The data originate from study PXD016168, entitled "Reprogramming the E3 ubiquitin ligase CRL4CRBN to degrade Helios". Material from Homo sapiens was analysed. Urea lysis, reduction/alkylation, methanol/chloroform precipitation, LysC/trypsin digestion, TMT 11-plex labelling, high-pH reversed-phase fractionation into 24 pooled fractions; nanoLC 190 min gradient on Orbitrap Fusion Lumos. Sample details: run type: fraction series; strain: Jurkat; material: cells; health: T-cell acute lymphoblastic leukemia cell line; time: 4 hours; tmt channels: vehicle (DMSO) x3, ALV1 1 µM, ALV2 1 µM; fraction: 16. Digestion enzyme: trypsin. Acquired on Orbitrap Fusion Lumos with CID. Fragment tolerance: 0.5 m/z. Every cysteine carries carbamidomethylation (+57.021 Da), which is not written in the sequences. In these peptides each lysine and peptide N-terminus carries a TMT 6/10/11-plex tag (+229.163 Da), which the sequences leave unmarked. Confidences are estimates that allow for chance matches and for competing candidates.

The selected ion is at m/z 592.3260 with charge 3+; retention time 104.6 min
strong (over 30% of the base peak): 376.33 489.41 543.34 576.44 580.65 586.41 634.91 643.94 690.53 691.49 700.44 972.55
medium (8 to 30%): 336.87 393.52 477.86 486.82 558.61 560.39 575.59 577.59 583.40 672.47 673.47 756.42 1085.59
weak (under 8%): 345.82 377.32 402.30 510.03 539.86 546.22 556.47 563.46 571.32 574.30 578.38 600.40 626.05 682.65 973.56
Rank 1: AYYESEINSLK, 99%
Modified residues: only the fixed ones; Elemental formula: C75[13C]8H129N15[15N]2O25; Theoretical neutral mass: 1773.9555 Da; Mass error: +0.4 ppm; Backbone bonds with an ion: 6 of 10; Protein: M-phase phosphoprotein 9 (MPHOSPH9, Q99550); Organism: Homo sapiens; Neutral mass: 1773.956 Da; Residues the ladder does not order: A1-E4, S5-E6
Identified fragments:
345.82 → y_4(2+)
376.33 → y_1
377.32 → y_1 M+1
393.52 → y_5-H2O(2+)
402.30 → y_5(2+)
477.86 → b_6-H2O(2+)
486.82 → b_6(2+)
489.41 → y_2
543.34 → b_7(2+)
576.44 → y_3
586.41 → precursor-H2O(3+)
600.40 → b_8(2+)
634.91 → b_9-H2O(2+)
643.94 → b_9(2+)
672.47 → y_4-H2O
690.53 → y_4
691.49 → b_10-H2O(2+)
700.44 → b_10(2+)
756.42 → b_4
972.55 → b_6
973.56 → b_6 M+1
1085.59 → b_7